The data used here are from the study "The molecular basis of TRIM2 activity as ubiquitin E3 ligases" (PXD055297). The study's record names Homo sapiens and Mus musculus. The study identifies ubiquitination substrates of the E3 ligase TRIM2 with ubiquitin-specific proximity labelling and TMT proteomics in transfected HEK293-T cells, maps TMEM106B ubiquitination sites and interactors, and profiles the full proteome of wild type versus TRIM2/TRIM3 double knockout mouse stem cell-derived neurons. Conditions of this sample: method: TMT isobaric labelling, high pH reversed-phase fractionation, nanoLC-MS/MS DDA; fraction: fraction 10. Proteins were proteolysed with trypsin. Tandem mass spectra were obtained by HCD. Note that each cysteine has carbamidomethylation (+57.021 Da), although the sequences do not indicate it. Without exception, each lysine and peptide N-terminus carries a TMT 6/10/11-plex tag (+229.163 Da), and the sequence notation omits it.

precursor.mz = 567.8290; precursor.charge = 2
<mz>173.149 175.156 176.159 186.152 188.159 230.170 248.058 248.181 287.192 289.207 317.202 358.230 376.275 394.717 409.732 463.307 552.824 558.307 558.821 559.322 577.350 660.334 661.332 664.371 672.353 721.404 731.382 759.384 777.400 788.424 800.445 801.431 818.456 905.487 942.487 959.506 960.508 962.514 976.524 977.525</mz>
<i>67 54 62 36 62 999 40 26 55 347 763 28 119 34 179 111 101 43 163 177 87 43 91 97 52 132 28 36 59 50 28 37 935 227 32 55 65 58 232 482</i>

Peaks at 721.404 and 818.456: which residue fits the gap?
Between the peaks lies a gap of 97.052, matching proline (P), for which the residue mass is 97.053.

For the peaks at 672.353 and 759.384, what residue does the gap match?
The step is 87.031; serine (S) has residue mass 87.032 and matches it.

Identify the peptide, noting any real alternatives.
{"SPGSNSK": "99%"}

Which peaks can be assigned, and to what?
ion	m/z
y1	376.275
y2	463.307
y3	577.350
y5	721.404
y6	818.456
y6(2+)	409.732
b1	317.202
b4	558.307
b5	672.353
b6	759.384
y6-H2O	800.445
y6-NH3	801.431
a1	289.207
precursor-H2O(2+)	558.821
intact tag	230.170
precursor-H2O(2+) iso1	559.322

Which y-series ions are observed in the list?
y1, y2, y3, y5 and y6.

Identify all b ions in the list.
b1, b4, b5 and b6.